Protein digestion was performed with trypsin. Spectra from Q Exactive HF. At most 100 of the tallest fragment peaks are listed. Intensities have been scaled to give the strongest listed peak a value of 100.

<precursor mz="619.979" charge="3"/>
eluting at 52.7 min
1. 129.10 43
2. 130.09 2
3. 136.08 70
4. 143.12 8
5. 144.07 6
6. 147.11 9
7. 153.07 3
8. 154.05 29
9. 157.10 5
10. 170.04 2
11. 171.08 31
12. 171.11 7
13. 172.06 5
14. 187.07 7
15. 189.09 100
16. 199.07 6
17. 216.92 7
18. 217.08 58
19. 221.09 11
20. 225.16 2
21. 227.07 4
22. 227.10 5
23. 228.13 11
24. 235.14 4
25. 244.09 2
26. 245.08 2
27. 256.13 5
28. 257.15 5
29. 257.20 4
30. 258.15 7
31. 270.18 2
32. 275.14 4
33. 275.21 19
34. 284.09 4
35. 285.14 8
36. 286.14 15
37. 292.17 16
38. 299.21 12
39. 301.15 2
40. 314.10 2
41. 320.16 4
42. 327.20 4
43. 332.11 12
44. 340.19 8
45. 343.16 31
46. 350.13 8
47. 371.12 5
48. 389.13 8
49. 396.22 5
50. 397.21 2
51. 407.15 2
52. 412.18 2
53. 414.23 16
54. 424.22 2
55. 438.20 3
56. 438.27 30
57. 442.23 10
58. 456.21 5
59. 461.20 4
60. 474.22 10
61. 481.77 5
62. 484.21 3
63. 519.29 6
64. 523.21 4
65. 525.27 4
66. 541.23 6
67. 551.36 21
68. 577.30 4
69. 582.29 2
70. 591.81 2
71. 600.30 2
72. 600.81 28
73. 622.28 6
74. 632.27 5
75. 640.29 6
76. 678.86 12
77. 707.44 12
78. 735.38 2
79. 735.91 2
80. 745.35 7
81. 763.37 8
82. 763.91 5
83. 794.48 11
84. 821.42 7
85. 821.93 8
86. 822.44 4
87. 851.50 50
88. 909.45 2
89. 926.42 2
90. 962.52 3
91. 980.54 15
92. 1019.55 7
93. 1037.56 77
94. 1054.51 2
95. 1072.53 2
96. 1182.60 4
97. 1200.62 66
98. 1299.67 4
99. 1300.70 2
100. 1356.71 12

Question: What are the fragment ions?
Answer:
y1 +K 147.11
y2 +K 275.21
y3 +Y 438.27
y4 +I 551.36
y6 +GV 707.44
y7 +S 794.48
y8 +G 851.50
y9 +E 980.54
y10 +G 1037.56
y10^2 519.29
y11 +Y 1200.62
y11^2 600.81
y13 +GV 1356.71
y13^2 678.86
y15^2 +GL 763.91
y16^2 +D 821.42
b2 +SE 217.08
b3 +D 332.11
b4 +G 389.13
y1-H2O 129.10
y1-NH3 130.09
y2-H2O 257.20
y9-H2O 962.52
y9-H2O^2 481.77
y10-H2O 1019.55
y11-H2O 1182.60
y11-H2O^2 591.81
b2-H2O 199.07
b3-H2O 314.10
b4-H2O 371.12
b5-H2O 484.21
b6-H2O 541.23
b7-H2O 640.29
a2 189.09
internal GL-CO 143.12
internal GV 157.10
internal GL 171.11
internal GE 187.07
internal YG 221.09
internal ED-H2O 227.07
internal GLG 228.13
internal GEG 244.09
internal ED 245.08
internal LGV 270.18
internal DGL 286.14
internal YK 292.17
internal GSGV 301.15
internal GVY 320.16
internal GLGV 327.20
internal DGLG 343.16
internal YGE 350.13
internal YGEG 407.15
imm Y 136.08
y16^2 13C 821.93

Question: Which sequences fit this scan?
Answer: SEDGLGVYGEGSGVIYKK
Assignment confidence: 99%
Other candidates: none found

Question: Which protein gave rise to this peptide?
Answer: Trypsin-like peptidase domain-containing protein (IGS65_007600, A0AAX1K1I7), residues 98 to 115.

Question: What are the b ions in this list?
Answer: b2, b3 and b4.